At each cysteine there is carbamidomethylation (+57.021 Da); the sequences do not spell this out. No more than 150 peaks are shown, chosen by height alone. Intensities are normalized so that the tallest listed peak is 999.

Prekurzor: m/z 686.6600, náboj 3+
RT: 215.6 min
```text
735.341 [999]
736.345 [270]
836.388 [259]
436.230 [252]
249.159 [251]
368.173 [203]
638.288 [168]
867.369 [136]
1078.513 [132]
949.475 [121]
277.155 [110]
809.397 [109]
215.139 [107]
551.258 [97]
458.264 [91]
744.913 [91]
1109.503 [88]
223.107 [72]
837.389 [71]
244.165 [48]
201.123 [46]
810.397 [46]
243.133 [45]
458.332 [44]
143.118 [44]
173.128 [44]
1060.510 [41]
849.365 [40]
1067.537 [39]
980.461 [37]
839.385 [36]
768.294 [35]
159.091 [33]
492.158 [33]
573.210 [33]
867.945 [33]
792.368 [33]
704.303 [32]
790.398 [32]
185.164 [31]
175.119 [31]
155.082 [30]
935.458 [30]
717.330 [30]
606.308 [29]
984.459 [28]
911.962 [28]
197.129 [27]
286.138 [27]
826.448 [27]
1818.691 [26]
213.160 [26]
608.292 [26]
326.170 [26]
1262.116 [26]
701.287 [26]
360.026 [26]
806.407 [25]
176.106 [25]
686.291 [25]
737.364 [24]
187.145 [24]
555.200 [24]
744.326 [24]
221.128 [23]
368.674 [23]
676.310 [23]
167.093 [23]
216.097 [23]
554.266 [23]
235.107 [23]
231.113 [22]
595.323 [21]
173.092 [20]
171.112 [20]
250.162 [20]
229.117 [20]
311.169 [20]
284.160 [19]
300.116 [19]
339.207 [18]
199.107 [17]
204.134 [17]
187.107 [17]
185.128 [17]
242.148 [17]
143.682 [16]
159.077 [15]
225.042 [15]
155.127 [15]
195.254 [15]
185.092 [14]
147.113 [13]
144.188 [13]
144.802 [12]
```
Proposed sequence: LYSSSDDVIELTPSN(+0.98)FNR - 95%
Modifications: deamidation on N15
Elemental formula: C89H136N22O34
Monoisotopic mass: 2056.9589 Da
Intensity explained: 67%
Observed mass: 2056.958 Da
Order not shown by the fragments: L1-Y2, S3-D7, F16-N17
Peaks accounted for: 171.112 -> TP-CO internal, 175.119 -> y(1), 185.092 -> PS internal, 185.164 -> VI-CO internal, 187.145 -> LT-CO internal, 197.129 -> LT-H2O internal, 199.107 -> TP internal, 213.160 -> VI internal, 215.139 -> LT internal, 243.133 -> IE internal, 249.159 -> a(2), 250.162 -> a(2) M+1, 277.155 -> b(2), 286.138 -> TPS internal, 300.116 -> PSN(+0.98) internal, 368.173 -> y(6)²⁺, 368.674 -> y(6)²⁺ M+1, 436.230 -> y(3), 551.258 -> y(4), 638.288 -> y(5), 717.330 -> y(6)-H2O, 735.341 -> y(6), 736.345 -> y(6) M+1, 768.294 -> b(7), 836.388 -> y(7), 837.389 -> y(7) M+1, 839.385 -> y(15)-NH3²⁺, 849.365 -> b(8)-H2O, 867.369 -> b(8), 949.475 -> y(8), 980.461 -> b(9), 1060.510 -> y(9)-H2O, 1078.513 -> y(9), 1109.503 -> b(10)

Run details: Sample source (organism): Homo sapiens. Sample details: strain: U2OS; material: whole cell lysate; method: SILAC (light vs heavy arginine), Q Exactive Top10 DDA. How were the ions fragmented? By HCD.